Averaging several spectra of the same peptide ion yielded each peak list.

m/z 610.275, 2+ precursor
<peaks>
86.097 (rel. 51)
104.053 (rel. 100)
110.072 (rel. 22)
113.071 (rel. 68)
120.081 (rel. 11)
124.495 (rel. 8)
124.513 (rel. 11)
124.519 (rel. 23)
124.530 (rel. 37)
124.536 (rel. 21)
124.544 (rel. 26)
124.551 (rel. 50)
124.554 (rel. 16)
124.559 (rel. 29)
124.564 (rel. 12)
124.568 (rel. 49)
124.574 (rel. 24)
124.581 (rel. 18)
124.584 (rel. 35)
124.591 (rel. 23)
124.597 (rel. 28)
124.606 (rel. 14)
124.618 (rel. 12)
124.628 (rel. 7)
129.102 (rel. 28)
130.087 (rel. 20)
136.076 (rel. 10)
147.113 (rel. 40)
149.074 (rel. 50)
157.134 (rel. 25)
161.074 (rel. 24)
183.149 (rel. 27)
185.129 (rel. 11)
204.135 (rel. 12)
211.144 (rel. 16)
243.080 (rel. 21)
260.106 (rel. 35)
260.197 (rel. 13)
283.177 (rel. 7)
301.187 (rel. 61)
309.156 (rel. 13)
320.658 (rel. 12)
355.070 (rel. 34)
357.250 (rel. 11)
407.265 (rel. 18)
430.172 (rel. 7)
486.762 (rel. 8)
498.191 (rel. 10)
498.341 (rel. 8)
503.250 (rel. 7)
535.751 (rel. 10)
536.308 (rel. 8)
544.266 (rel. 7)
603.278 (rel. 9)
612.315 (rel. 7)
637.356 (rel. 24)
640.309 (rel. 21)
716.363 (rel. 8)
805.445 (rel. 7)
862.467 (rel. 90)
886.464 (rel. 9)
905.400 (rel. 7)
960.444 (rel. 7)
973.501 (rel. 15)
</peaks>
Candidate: MQGS[+79.9663]VTEFLK (confident)
PTMs: phosphorylation on S4; Monoisotopic mass: 1218.5356 Da; Bond coverage: 6 of 9; Source protein: DNA-directed RNA polymerase subunit alpha (rpoA, P0A7Z4); Protein positions: 1-10; Taxon: Escherichia coli; Order taken from the database: M1-Q2, G3-V5
Matched peaks:
m/z 86.097: Imm-L/I
m/z 104.053: Imm-M
m/z 120.081: Imm-F
m/z 129.102: y1-18
m/z 130.087: y1-17
m/z 147.113: y1
m/z 243.080: b2-17
m/z 260.106: b2
m/z 260.197: y2
m/z 407.265: y3
m/z 535.751: y9-18^2
m/z 536.308: y4
m/z 637.356: y5
m/z 805.445: y7-98
m/z 862.467: y8-98
m/z 960.444: y8

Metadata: Origin (species): Escherichia coli. Spectra were acquired by HCD fragmentation.